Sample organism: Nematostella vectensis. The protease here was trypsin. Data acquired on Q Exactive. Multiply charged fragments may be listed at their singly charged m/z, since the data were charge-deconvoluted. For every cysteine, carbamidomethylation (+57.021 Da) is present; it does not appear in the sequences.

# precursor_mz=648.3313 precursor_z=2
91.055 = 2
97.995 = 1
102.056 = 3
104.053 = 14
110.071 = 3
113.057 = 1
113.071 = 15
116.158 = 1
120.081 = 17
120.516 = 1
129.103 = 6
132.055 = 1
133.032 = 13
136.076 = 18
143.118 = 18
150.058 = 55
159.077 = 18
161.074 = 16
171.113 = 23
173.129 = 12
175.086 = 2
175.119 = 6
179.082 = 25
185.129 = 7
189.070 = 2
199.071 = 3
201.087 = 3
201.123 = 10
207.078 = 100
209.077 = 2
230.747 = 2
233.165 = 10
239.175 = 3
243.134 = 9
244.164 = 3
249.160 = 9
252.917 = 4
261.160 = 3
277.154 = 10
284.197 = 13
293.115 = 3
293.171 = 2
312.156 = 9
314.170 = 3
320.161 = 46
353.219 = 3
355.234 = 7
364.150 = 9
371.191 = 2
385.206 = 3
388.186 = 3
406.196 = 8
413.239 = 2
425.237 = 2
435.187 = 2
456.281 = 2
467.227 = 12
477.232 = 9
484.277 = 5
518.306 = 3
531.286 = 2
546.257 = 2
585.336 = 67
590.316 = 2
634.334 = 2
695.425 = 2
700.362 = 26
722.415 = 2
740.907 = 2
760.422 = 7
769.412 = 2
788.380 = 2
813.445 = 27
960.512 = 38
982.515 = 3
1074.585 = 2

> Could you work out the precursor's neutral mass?
The expression (m/z − 1.00728) × 2 evaluates to 1294.648 Da.

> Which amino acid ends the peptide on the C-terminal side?
Methionine, M.

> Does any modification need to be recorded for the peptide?
Negative.

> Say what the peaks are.
150.058 [y1]; 207.078 [y2]; 320.161 [y3]; 171.113 [b2]; 284.197 [b3]; 355.234 [b4]; 484.277 [b5]; 760.422 [b7]; 189.070 [y2-H2O]; 143.118 [a2]; 456.281 [a5]; 314.170 [internal IAE]; 364.150 [internal AEY]; 388.186 [internal EYL-H2O]; 406.196 [internal EYL]; 413.239 [internal VIAE]; 477.232 [internal IAEY]; 102.056 [imm(E)]; 104.053 [imm(M)]; 136.076 [imm(Y)]

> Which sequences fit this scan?
1. AVIAEYLESLGM (secure)

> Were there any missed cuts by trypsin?
It has none.

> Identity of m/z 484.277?
It is b5 at m/z 484.277: the first 5 residues (AVIAE), charge 1+.

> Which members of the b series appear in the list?
b2, b3, b4, b5 and b7.

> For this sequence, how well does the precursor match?
Calc. m/z 648.3312, error +0.1 ppm.